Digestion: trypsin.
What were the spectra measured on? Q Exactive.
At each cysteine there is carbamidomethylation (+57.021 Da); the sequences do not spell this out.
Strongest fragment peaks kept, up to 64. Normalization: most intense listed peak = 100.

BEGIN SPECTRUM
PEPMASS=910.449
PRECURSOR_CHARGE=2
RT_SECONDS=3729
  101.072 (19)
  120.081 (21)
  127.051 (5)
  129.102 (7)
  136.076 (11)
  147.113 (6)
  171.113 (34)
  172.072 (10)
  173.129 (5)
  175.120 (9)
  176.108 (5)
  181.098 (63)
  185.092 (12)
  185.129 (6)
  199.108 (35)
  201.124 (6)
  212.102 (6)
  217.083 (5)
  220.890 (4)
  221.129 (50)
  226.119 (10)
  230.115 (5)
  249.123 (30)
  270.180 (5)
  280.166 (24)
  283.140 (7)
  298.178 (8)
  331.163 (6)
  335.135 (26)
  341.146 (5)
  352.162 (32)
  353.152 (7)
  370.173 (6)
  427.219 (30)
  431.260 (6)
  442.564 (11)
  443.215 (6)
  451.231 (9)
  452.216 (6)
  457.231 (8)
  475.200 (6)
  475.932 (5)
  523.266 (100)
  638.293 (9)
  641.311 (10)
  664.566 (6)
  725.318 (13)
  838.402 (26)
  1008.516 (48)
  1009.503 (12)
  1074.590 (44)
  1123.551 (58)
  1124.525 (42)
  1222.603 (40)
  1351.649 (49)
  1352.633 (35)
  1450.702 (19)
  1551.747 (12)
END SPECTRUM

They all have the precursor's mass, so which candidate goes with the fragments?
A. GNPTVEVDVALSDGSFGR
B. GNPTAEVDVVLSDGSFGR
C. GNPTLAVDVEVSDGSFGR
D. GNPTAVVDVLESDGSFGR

A fits best.

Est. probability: 0.99
Assignments:
y5 523.266
internal PT-H2O 181.098
y11 1123.551
y13 1351.649
y10 1008.516
y12 1222.603
internal PT 199.108
internal VA 171.113
b4-H2O 352.162
internal PTVE 427.219
y8 838.402
internal PTV-H2O 280.166
immonium F 120.081
y14 1450.702
y7 725.318
y15 1551.747
b2 172.072
internal PTVEVD 641.311
y6 638.293
b5-H2O 451.231
y1 175.120
internal PTV 298.178
b4-NH3 353.152
b5-NH3 452.216
b4 370.173
internal AL 185.129
internal TV 201.124
internal NP 212.102
internal VEVD 443.215
internal TV-CO 173.129